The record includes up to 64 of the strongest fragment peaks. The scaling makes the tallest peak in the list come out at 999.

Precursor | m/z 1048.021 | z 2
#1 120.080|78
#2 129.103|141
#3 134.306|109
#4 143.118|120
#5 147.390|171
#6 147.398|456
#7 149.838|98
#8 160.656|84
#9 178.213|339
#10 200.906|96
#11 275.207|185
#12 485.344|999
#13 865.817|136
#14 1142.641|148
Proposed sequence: GISFGNDDFSIDNLDPLKK (60%) or something else (40%)
Assignments: imm F (120.08) | y1-H2O (129.10) | a2 (143.12) | y2 (275.21) | y4 (485.34) | y10 (1142.64)

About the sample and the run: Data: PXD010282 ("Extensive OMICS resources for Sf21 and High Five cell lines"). Species in the dataset: Spodoptera frugiperda and Trichoplusia ni. Proteins were proteolysed with trypsin. Fragment m/z values are singly charged equivalents where a charge could be assigned, and as recorded otherwise.